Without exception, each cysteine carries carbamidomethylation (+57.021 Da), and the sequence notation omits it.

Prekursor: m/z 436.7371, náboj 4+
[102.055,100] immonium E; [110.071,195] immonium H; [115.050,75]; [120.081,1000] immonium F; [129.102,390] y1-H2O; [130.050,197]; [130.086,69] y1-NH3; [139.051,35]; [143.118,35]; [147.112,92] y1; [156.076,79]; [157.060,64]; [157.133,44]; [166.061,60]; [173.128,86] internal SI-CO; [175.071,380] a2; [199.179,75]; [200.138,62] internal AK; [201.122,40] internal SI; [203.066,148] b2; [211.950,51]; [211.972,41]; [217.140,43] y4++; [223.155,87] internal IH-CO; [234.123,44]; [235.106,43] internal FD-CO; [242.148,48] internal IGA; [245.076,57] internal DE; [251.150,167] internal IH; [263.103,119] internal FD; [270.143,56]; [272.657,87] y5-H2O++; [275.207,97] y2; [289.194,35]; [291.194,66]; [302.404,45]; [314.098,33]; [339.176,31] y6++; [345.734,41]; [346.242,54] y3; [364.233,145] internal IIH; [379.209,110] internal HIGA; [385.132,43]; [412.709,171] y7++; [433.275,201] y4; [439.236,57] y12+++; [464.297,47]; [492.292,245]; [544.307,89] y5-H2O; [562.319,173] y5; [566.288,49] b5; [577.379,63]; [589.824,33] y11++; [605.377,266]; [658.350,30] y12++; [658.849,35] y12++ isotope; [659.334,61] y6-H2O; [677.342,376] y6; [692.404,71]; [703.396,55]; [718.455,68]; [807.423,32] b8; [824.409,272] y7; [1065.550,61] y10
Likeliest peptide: DSIIHIGAIFDESAKK (99%)
Mods: none | Theoretical neutral mass: 1742.9203 Da | Precursor mass error: -0.6 ppm | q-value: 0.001 | Termini: one end was not made by the enzyme | Residues whose order the peaks leave open: D1-S2, G7-A8

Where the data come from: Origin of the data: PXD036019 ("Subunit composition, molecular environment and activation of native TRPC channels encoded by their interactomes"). The study covers Mus musculus and Rattus norvegicus. Sample details: material: brain plasma membrane-enriched fraction; genotype: TRPC1 knockout; treatment: affinity purification with anti-TRPC1 antibodies (1A+1B); extract: solubilised in ComplexioLyte CL-91. Proteolytic enzyme: trypsin.